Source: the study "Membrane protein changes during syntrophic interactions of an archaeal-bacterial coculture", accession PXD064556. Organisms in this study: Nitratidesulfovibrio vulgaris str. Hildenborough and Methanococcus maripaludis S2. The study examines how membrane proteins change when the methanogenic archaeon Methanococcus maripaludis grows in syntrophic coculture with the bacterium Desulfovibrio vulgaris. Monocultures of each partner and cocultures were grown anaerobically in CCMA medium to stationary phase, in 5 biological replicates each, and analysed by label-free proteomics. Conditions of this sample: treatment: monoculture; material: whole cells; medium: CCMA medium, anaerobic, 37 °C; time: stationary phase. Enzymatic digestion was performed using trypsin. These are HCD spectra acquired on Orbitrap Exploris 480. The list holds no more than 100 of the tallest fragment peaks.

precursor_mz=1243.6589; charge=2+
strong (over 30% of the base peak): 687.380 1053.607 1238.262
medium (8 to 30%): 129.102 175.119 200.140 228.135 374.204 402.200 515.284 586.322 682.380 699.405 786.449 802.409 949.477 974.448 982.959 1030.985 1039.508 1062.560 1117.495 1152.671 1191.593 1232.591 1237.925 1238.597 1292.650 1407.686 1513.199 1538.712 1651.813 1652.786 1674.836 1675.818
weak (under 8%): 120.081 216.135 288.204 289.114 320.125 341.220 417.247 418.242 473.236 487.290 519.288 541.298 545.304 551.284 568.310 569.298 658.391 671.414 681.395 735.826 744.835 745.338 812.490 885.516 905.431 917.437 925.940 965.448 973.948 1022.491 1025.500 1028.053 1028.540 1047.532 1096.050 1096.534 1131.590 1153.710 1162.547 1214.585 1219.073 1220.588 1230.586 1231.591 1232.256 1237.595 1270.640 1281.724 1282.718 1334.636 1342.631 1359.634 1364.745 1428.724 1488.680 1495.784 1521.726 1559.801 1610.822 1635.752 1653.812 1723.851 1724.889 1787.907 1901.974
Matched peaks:
y1 +R 175.119
y2 +I 288.204
y3 +E 417.247
y4 +Q 545.304
y5 +L 658.391
y6 +Q 786.449
y7 +V 885.516
y9 +PA 1053.607
y10 +V 1152.671
y11 +E 1281.724
y13 +M[Oxidation]M 1559.801
y14 +D 1674.836
y15 +I 1787.907
b3 +SSN 289.114
b4 +I 402.200
b5 +I 515.284
b6 +A 586.322
b7 +L 699.405
b8 +I 812.490
b12 1334.636
y14-64 1610.822
b6-18 568.310
b6-17 569.298
b7-18 681.395
b7-17 682.380
b12-64 1270.640
a4 374.204
a5 487.290
a7 671.414
internal-NII 341.220
y11+i 1282.718
Peptide: SSNIIALIDM[Oxidation]MEVPAVQLQEIR
Match confidence: 0.50
Lower-ranked matches: SSNIIALIDMM[Oxidation]EVPAVQLQEIR, 0.45
The doubt is over which residue is modified.
Protein: Large ribosomal subunit protein uL10 (rpl10, Q6M0L1)
Location: 27-48
Taxon: Methanococcus maripaludis
Neutral mass: 2485.303 Da